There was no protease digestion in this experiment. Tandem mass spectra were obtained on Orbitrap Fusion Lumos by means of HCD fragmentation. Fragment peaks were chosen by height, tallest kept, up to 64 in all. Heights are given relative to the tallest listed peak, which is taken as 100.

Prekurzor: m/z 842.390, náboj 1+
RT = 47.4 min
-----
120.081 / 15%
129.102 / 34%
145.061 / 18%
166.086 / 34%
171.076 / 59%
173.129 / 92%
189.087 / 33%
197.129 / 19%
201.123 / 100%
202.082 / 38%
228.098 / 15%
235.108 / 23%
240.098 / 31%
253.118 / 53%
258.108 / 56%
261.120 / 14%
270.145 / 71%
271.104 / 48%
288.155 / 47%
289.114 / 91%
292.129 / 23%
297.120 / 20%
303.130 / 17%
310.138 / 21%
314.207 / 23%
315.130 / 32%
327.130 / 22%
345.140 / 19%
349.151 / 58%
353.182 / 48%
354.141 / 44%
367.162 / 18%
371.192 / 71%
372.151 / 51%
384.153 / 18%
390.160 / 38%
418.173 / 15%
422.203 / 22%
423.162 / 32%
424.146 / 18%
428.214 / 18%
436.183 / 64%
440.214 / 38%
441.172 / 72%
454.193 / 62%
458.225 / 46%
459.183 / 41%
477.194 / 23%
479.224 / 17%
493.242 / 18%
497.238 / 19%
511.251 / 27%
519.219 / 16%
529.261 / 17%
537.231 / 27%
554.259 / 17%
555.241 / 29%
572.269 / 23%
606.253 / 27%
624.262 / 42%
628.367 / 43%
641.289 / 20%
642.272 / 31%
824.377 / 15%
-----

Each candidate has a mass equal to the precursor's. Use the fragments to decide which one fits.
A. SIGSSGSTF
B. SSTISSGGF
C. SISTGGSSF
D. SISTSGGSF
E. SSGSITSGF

D, that is, SISTSGGSF. The b and y ion matches total 3 for A, 3 for B, 7 for C, 9 for D and 2 for E.

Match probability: 99%
Peak assignments: b_2 = 201.123, a_2 = 173.129, internal SGGS = 289.114, b_4-H2O = 371.192, y_5-H2O = 436.183, y_5 = 454.193, y_4-H2O = 349.151, y_2 = 253.118, b_3 = 288.155, b_5-H2O = 458.225, y_7-H2O = 624.262, internal SGG = 202.082, y_1 = 166.086, y_7 = 642.272, y_6 = 555.241, y_6-H2O = 537.231, y_3-H2O = 292.129, y_2-H2O = 235.108, b_7-H2O = 572.269, y_3 = 310.138, y_4 = 367.162, internal TSGG = 303.130, prec-H2O = 824.377, Imm-F = 120.081